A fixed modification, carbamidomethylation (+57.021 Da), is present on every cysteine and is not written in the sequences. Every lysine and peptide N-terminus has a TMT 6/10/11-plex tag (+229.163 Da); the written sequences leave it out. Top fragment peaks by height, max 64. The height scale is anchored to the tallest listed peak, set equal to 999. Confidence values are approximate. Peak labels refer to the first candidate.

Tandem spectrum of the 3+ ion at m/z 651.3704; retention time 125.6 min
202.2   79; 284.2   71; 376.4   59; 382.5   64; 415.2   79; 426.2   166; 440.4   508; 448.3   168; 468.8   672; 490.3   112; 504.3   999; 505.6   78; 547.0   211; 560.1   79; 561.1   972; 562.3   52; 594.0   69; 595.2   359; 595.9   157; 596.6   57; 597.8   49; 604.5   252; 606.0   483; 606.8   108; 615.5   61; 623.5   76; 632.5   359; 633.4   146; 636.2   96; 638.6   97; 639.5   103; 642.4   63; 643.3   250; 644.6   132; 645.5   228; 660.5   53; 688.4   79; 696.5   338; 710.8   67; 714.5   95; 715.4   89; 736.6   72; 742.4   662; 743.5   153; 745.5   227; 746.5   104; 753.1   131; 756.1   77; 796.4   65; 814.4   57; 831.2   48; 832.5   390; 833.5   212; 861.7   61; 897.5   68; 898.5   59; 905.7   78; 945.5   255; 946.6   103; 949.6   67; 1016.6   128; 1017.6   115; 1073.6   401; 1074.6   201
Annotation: y4+ = 448.3, y6+ = 632.5, y7+ = 745.5, y8+ = 832.5, y9+ = 945.5, y10+ = 1016.6, y11+ = 1073.6, y12++ = 606.0, b2+ = 415.2, b4+ = 643.3, b5+ = 742.4, b6++ = 440.4, b7++ = 468.8, b8++ = 504.3, b9++ = 561.1, b10++ = 604.5, b12++ = 696.5, b13++ = 753.1, b14++ = 796.4, b10-H2O++ = 595.2, prec-H2O+++ = 645.5, y6+ 13C = 633.4, b5+ 13C = 743.5, y7+ 13C = 746.5, y9+ 13C = 946.6, y11+ 13C = 1074.6
Putative IDs:
- GQPMVHGALSLALSSVR - very strong
Mods: only the fixed ones
Elemental formula: C82[13C]4H147N24[15N]O24S
Calculated monoisotopic mass: 1951.0876 Da
Precursor error: +0.9 ppm
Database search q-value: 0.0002

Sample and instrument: The sample was obtained from Homo sapiens. The study used BioID2 proximity labeling in intact cells to find proteins that selectively interact with the GTP-bound (active) form of Gαi1. Biotinylated proteins from cells expressing BioID2-tagged Gαi1 constructs, including a constitutively active mutant, were compared by TMT 10-plex quantitative proteomics. All conditions are multiplexed in one pooled, fractionated sample. The digesting enzyme was trypsin. MS instrument: Orbitrap Fusion | fragmentation: CID. Fragments were measured at unit resolution, so match them within 0.5 m/z.